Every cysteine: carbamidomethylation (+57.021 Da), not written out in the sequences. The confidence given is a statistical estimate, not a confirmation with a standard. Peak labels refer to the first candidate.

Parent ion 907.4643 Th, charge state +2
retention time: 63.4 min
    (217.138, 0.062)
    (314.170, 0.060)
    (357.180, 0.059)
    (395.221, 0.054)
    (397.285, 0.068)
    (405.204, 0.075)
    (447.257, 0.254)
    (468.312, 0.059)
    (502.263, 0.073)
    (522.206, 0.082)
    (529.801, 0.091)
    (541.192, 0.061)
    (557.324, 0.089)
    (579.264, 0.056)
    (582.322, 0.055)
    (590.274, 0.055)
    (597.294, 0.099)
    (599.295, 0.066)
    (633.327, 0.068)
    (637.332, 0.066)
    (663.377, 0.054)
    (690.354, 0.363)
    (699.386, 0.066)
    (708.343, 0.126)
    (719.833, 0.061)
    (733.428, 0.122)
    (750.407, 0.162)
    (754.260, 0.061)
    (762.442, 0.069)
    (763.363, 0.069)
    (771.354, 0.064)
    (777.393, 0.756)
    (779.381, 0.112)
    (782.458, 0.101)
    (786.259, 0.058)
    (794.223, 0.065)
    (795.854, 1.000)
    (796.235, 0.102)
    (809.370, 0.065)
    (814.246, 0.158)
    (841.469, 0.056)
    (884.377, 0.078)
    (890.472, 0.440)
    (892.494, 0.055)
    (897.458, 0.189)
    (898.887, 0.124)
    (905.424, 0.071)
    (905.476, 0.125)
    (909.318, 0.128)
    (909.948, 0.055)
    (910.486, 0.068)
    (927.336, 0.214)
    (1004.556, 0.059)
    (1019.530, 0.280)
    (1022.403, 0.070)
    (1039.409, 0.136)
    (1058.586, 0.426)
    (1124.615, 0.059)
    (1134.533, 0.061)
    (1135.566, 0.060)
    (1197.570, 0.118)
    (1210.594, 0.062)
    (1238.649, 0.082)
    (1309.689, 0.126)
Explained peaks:
* 395.221 = y(3)
* 637.332 = y(6)
* 750.407 = y(7)
* 1124.615 = y(10)
* 1238.649 = y(11)
* 1309.689 = y(12)
Sequences that fit:
  GASAFAANLNFLGNAFTK [probable, 90%]
Modified residues: none
Monoisotopic mass: 1812.9159 Da
Intensity explained: 7%
Bond coverage: 6 of 17
Precursor neutral mass: 1812.914 Da
Residues the ladder does not order: G1-A6, L9-F11, G13-A15, F16-K18

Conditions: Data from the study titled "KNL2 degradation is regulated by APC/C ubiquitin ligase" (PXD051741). Derived from Arabidopsis thaliana. The sample: extract: IgG bead affinity purification, in-gel tryptic digest. The proteins underwent trypsin digestion. Data were collected on maXis.